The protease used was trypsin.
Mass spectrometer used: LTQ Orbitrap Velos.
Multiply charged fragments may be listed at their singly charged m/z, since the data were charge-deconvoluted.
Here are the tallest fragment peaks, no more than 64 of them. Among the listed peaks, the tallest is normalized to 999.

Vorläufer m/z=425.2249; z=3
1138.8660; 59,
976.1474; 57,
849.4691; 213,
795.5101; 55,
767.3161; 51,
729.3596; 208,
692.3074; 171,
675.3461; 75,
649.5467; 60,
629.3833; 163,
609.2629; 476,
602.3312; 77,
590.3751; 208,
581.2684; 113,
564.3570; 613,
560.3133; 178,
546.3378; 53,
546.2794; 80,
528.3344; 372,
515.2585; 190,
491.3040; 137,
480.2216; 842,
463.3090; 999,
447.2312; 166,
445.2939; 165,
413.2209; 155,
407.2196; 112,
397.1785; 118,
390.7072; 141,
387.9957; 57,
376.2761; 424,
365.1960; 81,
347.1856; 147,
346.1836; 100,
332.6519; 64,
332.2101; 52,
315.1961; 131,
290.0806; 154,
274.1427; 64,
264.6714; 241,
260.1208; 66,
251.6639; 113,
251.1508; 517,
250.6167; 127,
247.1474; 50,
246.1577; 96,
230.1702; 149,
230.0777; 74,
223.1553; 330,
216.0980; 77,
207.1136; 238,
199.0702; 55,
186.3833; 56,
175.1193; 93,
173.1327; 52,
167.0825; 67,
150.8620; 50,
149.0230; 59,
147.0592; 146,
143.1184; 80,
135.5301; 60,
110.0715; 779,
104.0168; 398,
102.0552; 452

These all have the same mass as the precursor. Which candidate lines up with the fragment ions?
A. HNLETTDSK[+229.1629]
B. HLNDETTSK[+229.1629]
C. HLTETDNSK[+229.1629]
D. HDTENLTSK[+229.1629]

B, peptide HLNDETTSK[+229.1629].

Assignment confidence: 99%
Ion assignments: 463.31 -> y2; 480.22 -> b4; 110.07 -> imm. H; 564.36 -> y3; 251.15 -> b2; 609.26 -> b5; 102.06 -> imm. E; 376.28 -> y1; 223.16 -> a2; 692.31 -> b6-H2O; 445.29 -> y2-H2O; 230.17 -> whole tag; 347.19 -> b3-H2O; 397.18 -> b7-H2O²⁺; 581.27 -> a5; 365.20 -> b3; 230.08 -> int. ND